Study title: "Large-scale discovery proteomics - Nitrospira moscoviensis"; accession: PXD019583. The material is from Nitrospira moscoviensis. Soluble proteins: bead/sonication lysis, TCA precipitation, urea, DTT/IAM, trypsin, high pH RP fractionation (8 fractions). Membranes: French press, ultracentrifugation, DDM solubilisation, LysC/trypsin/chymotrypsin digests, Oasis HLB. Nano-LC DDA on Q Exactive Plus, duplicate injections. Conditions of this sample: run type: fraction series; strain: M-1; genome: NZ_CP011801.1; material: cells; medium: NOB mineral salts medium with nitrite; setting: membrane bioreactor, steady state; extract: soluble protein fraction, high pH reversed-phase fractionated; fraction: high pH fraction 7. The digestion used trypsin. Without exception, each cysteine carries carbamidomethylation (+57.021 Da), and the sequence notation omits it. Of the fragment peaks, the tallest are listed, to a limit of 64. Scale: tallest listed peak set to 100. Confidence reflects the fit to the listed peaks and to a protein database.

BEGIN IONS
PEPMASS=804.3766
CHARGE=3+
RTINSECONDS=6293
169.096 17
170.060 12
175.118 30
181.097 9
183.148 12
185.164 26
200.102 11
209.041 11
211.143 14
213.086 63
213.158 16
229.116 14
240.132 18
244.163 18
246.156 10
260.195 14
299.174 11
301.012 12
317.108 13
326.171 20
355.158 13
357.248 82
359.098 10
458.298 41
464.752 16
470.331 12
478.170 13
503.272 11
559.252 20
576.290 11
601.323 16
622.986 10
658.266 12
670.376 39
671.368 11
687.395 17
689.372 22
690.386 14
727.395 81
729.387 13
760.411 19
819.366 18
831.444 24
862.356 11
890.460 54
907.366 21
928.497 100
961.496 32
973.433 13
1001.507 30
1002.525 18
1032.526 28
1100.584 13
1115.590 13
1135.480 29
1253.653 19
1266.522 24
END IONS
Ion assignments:
260.195	y2
317.108	b3
357.248	y3
458.298	y4
478.170	int PYCG
670.376	y6
727.395	y7
890.460	y8
907.366	b8
961.496	y9
1032.526	y10
1135.480	b10
1266.522	b11
Rank 1: SDNPYCGLLDMLAAYGPDTPLK (prob. 99%)
Modifications: only the fixed ones
Elemental formula: C106H163N25O35S2
Precursor mass error: -4.4 ppm
Explained intensity: 37%
Cleavages seen: 12 of 21
Species: Nitrospira moscoviensis
Neutral mass: 2410.108 Da
Order not fixed by the main ion series: S1-N3, P4-L8, L9-D10, P17-D18, L21-K22